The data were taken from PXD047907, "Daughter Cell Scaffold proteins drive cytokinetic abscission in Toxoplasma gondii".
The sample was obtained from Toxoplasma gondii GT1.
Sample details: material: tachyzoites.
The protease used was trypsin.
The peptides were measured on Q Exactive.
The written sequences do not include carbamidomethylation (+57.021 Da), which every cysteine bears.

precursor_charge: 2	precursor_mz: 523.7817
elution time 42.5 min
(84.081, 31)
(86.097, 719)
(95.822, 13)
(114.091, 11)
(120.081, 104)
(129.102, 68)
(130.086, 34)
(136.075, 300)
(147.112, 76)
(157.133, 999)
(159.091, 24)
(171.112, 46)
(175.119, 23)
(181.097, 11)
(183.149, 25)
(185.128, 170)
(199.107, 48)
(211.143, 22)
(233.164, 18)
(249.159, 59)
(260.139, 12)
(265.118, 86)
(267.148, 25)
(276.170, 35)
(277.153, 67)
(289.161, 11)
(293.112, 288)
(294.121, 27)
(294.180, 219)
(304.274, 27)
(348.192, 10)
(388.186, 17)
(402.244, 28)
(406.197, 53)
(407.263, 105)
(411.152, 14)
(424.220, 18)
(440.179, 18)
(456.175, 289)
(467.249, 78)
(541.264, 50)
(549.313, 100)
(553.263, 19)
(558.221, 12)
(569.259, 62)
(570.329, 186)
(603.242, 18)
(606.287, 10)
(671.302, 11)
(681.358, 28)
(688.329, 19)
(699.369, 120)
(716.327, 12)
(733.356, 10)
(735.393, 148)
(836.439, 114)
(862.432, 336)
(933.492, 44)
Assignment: AIYEYLFK - firm
Theoretical neutral mass: 1045.5484 Da
Explained intensity: 80%
Bond coverage: 6 of 7
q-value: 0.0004
From protein: Ribosomal protein RPS10 (TGGT1_275810, A0A125YIP7)
Residues: 18-25
Taxon: Toxoplasma gondii
Annotation: 147.112 [y1], 294.180 [y2], 407.263 [y3], 570.329 [y4], 699.369 [y5], 862.432 [y6], 185.128 [b2], 348.192 [b3], 129.102 [y1-H2O], 130.086 [y1-NH3], 276.170 [y2-H2O], 277.153 [y2-NH3], 681.358 [y5-H2O], 157.133 [a2], 265.118 [int YE-CO], 293.112 [int YE], 388.186 [int IYE-H2O], 406.197 [int IYE], 424.220 [int YLF], 456.175 [int YEY], 553.263 [int EYLF], 569.259 [int IYEY], 84.081 [Imm-K-NH3], 86.097 [Imm-L/I], 120.081 [Imm-F], 136.075 [Imm-Y]
Probably co-isolated: IPTWFLNR, charge 2, m/z 523.79; its peaks: 175.119 [y1], 211.143 [b2], 289.161 [y2], 402.244 [y3], 549.313 [y4], 735.393 [y5], 836.439 [y6], 933.492 [y7]